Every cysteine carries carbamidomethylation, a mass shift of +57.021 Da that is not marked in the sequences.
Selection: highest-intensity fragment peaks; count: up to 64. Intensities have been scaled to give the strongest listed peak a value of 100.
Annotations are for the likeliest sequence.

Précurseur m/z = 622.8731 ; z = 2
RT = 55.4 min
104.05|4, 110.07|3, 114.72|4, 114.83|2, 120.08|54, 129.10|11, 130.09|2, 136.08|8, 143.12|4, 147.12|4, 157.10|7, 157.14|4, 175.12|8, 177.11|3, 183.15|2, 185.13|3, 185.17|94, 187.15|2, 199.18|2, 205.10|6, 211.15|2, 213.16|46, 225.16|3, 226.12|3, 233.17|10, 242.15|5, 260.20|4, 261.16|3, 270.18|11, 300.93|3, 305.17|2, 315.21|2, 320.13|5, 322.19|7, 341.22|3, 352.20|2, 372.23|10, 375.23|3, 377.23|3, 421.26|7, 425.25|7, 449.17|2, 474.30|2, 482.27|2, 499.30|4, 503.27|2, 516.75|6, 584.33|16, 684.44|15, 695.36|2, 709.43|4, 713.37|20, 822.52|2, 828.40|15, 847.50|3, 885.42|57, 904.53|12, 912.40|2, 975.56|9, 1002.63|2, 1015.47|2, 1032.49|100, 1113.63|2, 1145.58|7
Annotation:
y1 +K: 147.12
y2 +I: 260.20
y3 +D: 375.23
y4 +V: 474.30
y6 +PL: 684.44
y7 +Y: 847.50
y8 +G: 904.53
y9 +A: 975.56
b2 +GV: 157.10
b3 +L: 270.18
b4 +A: 341.22
y1-NH3: 130.09
a2: 129.10
immonium Y: 136.08
Top candidate: GVLAGYPLVDIK 90%
PTMs: none
Chemical formula: C59H97N13O16
Matched intensity: 14%
Bonds covered: 9 of 11
Specificity: one end was not made by the enzyme
Residues whose order the peaks leave open: G1-V2, P7-L8

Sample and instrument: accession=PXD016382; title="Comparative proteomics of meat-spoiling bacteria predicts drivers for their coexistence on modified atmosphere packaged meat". The sample: material: bacterial cells; medium: meat simulation medium; time: exponential growth phase. Protein digestion was performed with trypsin. Fragmentation by HCD; spectra measured on Q Exactive HF-X.